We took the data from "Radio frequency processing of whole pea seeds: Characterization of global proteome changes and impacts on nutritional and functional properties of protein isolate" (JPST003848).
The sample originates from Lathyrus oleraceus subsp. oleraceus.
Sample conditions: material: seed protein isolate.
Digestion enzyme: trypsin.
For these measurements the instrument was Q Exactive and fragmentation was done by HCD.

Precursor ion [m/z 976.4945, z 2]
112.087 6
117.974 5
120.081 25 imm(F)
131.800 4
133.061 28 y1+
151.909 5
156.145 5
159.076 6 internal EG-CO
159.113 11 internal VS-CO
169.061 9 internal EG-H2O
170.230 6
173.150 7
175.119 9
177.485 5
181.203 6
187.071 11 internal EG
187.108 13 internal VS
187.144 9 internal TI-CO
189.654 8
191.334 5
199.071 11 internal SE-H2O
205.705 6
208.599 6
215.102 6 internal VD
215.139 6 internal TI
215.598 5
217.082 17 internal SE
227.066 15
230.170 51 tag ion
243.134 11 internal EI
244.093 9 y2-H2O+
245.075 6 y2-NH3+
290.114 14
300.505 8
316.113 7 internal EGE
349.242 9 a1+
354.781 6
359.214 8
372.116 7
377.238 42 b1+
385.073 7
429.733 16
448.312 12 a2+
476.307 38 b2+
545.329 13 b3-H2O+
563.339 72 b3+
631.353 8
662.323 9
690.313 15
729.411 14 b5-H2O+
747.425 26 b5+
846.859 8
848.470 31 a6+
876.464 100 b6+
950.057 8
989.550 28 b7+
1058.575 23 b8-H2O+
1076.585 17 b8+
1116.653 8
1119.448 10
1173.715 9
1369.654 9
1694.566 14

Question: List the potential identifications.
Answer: [+229.1629]-FVSPSEISVDTIEGEN [highly likely]

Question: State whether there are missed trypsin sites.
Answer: No, none.

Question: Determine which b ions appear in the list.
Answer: b1, b2, b3, b5, b6, b7 and b8.

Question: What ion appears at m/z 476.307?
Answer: m/z 476.307 = b2+; the first 2 residues (FV), charge 1+.